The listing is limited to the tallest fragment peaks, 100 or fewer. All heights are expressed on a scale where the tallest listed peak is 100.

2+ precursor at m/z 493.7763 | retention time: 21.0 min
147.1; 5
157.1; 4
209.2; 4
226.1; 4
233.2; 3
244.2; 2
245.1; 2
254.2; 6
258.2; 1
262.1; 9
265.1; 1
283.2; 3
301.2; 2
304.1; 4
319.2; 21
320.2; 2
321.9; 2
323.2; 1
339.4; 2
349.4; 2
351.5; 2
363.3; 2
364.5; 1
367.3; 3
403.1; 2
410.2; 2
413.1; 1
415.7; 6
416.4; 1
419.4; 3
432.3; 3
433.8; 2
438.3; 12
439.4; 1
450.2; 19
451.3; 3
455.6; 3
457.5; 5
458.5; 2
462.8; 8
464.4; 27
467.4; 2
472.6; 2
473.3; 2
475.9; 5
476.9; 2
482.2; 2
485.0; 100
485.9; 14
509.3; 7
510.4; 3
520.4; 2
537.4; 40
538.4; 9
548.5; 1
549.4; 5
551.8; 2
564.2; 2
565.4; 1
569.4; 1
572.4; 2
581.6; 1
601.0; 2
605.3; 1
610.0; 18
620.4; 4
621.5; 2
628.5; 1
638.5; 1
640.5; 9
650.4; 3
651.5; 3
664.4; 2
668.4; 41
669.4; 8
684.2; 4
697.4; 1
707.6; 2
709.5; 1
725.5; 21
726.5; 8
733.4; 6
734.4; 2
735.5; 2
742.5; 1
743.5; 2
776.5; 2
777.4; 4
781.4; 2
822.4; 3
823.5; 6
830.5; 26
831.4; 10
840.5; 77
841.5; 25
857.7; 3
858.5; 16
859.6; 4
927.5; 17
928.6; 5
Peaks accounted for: [(485.0, "prec-18^2"), (840.5, "b8"), (668.4, "b6"), (537.4, "b5"), (830.5, "y8"), (841.5, "b8 M+1"), (725.5, "b7"), (319.2, "y3"), (450.2, "y4"), (438.3, "b4"), (831.4, "y8 M+1"), (640.5, "a6"), (262.1, "y2"), (538.4, "b5 M+1"), (669.4, "b6 M+1"), (726.5, "b7 M+1"), (733.4, "y7"), (823.5, "b8-17"), (254.2, "b2"), (415.7, "y8^2"), (147.1, "y1"), (549.4, "y5"), (226.1, "a2"), (620.4, "y6"), (432.3, "y4-18"), (451.3, "y4 M+1"), (650.4, "b6-18"), (822.4, "b8-18"), (621.5, "y6 M+1"), (349.4, "b3-18"), (734.4, "y7 M+1"), (439.4, "b4 M+1")]
Sequence: RPLAVMGDK (confidence 0.99)
Calculated mass: 985.5379 Da | Explained intensity: 68% | Cleavages seen: 8 of 8 | Source protein: Uncharacterized protein (NWMN_0775, A0A0H3KF92) | Residues: 94-102 | Species: Staphylococcus aureus

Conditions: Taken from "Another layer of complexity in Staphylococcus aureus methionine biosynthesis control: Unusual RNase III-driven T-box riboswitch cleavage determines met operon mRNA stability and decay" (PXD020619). Sample source (organism): Staphylococcus aureus subsp. aureus str. Newman. Proteolysis: trypsin. For these spectra the fragmentation method was CID. The fragment scans are low resolution (about ±0.5 m/z).